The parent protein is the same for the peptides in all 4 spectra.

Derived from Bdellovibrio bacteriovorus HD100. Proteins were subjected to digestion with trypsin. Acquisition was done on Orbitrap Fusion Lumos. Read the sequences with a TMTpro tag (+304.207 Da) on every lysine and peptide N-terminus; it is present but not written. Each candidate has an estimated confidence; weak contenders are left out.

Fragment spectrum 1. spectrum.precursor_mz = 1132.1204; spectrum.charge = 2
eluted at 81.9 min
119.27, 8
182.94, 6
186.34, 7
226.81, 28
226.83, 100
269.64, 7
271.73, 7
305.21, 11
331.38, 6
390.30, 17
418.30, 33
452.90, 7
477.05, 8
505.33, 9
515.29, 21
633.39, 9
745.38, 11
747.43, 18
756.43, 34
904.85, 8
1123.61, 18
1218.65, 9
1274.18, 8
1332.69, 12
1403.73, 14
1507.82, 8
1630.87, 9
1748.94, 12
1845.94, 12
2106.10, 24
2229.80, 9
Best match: ISQNLANFTVDQLPVGSR - near certain, 99%
Ions assigned: 515.29 = y5 | 756.43 = y7 | 1218.65 = y11 | 1332.69 = y12 | 1403.73 = y13 | 1630.87 = y15 | 1845.94 = y17 | 418.30 = b1 | 505.33 = b2 | 633.39 = b3 | 747.43 = b4 | 1507.82 = b11 | 1748.94 = b13 | 390.30 = a1 | 1123.61 = p-NH3^2+ | 305.21 = intact tag

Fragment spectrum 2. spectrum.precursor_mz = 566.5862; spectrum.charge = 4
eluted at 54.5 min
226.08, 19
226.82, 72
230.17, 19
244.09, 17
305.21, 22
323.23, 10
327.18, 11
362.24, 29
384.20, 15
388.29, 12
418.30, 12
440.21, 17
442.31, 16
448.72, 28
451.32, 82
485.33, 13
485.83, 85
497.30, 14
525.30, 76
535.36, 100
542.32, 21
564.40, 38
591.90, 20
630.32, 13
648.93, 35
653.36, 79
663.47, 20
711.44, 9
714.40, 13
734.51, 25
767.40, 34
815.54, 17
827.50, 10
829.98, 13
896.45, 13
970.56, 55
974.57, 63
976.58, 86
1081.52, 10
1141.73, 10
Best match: GYQNEANLVSKK - near certain, 99%
Ions assigned: 451.32 = y1 | 442.31 = y2^2+ | 485.83 = y3^2+ | 535.36 = y4^2+ | 591.90 = y5^2+ | 648.93 = y6^2+ | 362.24 = b1 | 525.30 = b2 | 653.36 = b3 | 767.40 = b4 | 896.45 = b5 | 1081.52 = b7 | 497.30 = a2 | 226.08 = internal NE-H2O | 244.09 = internal NE | 305.21 = intact tag

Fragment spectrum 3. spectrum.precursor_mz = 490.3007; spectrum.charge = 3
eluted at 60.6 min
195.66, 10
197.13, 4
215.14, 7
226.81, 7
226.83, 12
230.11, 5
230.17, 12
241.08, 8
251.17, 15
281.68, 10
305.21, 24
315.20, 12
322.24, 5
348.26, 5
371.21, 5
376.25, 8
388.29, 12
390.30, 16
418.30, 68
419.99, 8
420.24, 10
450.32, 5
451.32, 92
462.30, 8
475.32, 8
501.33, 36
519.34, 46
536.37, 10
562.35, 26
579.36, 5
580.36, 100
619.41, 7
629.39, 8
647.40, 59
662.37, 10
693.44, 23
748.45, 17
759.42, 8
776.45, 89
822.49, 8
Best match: ITQELEK - near certain, 99%
Ions assigned: 451.32 = y1 | 580.36 = y2 | 693.44 = y3 | 822.49 = y4 | 418.30 = b1 | 519.34 = b2 | 647.40 = b3 | 776.45 = b4 | 562.35 = y2-H2O | 281.68 = y2-H2O^2+ | 501.33 = b2-H2O | 629.39 = b3-H2O | 759.42 = b4-NH3 | 390.30 = a1 | 619.41 = a3 | 748.45 = a4 | 230.11 = internal TQ | 305.21 = intact tag

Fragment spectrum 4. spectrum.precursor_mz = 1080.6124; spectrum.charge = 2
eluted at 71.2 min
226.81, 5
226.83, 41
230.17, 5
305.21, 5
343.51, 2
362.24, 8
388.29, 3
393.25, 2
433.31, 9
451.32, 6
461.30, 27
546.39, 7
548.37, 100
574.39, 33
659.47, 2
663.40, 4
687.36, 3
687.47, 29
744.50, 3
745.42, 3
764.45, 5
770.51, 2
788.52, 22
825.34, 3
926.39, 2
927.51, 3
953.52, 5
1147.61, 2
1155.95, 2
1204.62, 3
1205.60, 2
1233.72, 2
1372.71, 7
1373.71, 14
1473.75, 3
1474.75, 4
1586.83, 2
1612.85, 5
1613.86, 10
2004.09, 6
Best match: GVIITPAGGYYTDPK - near certain, 99%
Ions assigned: 451.32 = y1 | 548.37 = y2 | 663.40 = y3 | 764.45 = y4 | 927.51 = y5 | 1204.62 = y8 | 1372.71 = y10 | 1473.75 = y11 | 1586.83 = y12 | 362.24 = b1 | 461.30 = b2 | 574.39 = b3 | 687.47 = b4 | 788.52 = b5 | 1233.72 = b10 | 1612.85 = b13 | 770.51 = b5-H2O | 433.31 = a2 | 546.39 = a3 | 659.47 = a4 | 305.21 = intact tag | 1474.75 = y11 M+1

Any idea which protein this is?
Uncharacterized protein (Bd0401, Q6MQQ9).

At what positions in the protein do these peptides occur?
ITQELEK (303-309), GVIITPAGGYYTDPK (583-597), ISQNLANFTVDQLPVGSR (605-622), GYQNEANLVSKK (698-709).

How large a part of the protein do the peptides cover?
Coverage by residue: 52 of 725 (7%).